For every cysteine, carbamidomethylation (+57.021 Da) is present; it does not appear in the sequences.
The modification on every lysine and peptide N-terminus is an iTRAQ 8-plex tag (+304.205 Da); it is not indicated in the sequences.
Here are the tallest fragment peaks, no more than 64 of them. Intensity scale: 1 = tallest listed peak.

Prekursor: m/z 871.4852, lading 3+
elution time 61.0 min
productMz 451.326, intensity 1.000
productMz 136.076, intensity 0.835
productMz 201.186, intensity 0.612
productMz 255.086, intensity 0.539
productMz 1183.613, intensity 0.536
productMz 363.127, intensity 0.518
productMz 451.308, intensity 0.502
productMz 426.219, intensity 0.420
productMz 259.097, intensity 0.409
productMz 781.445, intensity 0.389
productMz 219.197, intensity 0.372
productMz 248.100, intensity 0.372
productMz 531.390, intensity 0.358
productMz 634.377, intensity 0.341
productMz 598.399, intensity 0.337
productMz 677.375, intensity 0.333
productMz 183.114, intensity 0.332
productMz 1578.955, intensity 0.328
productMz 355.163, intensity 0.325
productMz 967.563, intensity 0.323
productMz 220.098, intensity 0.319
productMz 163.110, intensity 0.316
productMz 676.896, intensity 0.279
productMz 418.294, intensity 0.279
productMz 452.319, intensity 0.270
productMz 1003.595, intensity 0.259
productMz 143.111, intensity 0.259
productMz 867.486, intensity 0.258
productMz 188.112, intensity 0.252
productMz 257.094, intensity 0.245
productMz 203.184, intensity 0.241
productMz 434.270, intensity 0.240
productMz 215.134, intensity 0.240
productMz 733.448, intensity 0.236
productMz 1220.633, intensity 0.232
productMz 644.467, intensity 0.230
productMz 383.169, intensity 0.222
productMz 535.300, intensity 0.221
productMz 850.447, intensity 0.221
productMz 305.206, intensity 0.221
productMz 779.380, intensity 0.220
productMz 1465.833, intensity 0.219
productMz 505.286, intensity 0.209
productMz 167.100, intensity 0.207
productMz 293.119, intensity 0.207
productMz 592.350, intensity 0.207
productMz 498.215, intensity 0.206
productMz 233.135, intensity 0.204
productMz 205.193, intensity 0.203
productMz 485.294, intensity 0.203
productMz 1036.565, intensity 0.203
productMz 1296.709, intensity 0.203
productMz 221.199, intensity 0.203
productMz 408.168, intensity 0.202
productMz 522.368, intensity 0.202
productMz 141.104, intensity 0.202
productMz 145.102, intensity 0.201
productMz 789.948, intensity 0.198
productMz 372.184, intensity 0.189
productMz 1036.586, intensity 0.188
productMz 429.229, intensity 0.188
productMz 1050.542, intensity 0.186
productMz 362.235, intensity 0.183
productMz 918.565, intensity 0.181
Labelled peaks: 451.33 [y1], 598.40 [y2], 1003.60 [y5], 535.30 [b2], 634.38 [b3], 781.45 [b4], 967.56 [b6], 1183.61 [b8], 1296.71 [b9], 850.45 [b5-H2O], 1036.57 [b7-H2O], 136.08 [immonium Y]
Call: ETVFSVSEIEALYELFK (confidence 0.90)
PTMs: only the fixed ones
Monoisotopic mass: 2611.4246 Da
Precursor mass error: +3.5 ppm
Bonds covered: 9 of 16
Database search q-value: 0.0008
From protein: Calcineurin B-like protein (Ahy_A01g000640, A0A445EKS3)
Protein positions: 39-55
Measured neutral mass: 2611.434 Da
Order not shown by the fragments: E1-T2, S5-V6, S7-E8, E10-L12, Y13-L15

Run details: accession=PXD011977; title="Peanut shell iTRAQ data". Material from Arachis hypogaea was analysed. Recorded for this sample: run type: fraction series; material: shell; extract: high-pH reversed-phase peptide fraction; itraq channels: mixed treatment conditions. enzyme=trypsin. The measurements were made on TripleTOF 5600.